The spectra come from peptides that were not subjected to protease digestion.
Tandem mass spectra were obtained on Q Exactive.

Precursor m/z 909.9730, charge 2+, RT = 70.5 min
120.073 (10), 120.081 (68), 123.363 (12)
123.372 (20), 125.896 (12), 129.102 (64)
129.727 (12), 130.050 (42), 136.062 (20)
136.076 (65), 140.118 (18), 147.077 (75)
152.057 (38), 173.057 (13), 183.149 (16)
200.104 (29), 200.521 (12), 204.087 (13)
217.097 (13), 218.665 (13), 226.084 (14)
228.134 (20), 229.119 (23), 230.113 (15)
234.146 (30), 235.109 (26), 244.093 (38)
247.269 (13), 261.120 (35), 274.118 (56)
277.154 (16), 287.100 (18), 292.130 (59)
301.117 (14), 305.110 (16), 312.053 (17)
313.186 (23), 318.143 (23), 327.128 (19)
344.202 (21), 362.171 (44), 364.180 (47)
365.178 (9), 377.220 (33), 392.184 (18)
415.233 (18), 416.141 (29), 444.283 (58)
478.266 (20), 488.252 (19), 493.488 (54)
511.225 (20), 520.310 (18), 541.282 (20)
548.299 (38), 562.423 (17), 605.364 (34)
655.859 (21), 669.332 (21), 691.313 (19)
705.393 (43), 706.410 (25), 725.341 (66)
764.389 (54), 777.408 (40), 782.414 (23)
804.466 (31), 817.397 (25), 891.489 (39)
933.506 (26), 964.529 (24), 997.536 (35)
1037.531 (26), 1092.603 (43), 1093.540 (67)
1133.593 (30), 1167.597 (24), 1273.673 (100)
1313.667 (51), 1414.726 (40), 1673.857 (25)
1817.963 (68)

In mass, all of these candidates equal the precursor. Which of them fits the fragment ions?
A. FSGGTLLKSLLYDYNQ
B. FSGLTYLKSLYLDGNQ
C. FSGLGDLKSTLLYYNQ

Candidate B.

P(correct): 0.99
Assignments: immonium F = 120.081, y1-NH3 = 130.050, immonium Y = 136.076, y1 = 147.077, b2-H2O = 217.097, b2 = 235.109, y2-NH3 = 244.093, y2 = 261.120, b3-H2O = 274.118, int. DGN = 287.100, b3 = 292.130, y3-NH3 = 301.117, y3 = 318.143, int. YLD = 392.184, y4-NH3 = 416.141, b5-H2O = 488.252, b6 = 669.332, y6-H2O = 691.313, b7-H2O = 764.389, b7 = 782.414, b9 = 997.536, y9 = 1037.531, b10-H2O = 1092.603, y10-NH3 = 1133.593, b11 = 1273.673, y11 = 1313.667, y12 = 1414.726